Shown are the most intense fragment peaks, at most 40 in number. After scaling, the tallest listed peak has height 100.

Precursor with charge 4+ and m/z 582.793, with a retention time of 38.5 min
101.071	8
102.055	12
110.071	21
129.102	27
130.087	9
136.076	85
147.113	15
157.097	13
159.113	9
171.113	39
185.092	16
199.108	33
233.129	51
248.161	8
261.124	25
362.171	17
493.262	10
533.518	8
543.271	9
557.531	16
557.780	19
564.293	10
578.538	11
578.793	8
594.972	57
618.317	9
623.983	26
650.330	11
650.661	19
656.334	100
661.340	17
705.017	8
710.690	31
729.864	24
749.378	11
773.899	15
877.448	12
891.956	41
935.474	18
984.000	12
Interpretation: TPYPSPNIHGHHLQQQSSATK (confidence 99%)
Theoretical neutral mass: 2327.1407 Da; Explained intensity: 87%; Neutral mass: 2327.143 Da; Order not shown by the fragments: P6-I8, G10-H11, H12-Q14, S17-A19
Explained peaks: y1 147.113, y2 248.161, y5 493.262, y7 749.378, y10++ 564.293, y12++ 661.340, y13++ 729.864, y16++ 891.956, y16+++ 594.972, y17++ 935.474, y17+++ 623.983, y18++ 984.000, y18+++ 656.334, y19+++ 710.690, y20++++ 557.531, b2 199.108, b3 362.171, y1-H2O 129.102, y1-NH3 130.087, a2 171.113, prec-NH3++++ 578.538, internal-PS-CO 157.097, internal-PS 185.092, internal-PY-CO 233.129, internal-PY 261.124, Q immonium 101.071, H immonium 110.071, Y immonium 136.076, y20++++ isotope 557.780, prec-NH3++++ isotope 578.793

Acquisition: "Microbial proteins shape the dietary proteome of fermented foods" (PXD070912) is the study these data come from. The proteins had been digested by trypsin. Instrument = Orbitrap Exploris 480; fragmentation = HCD.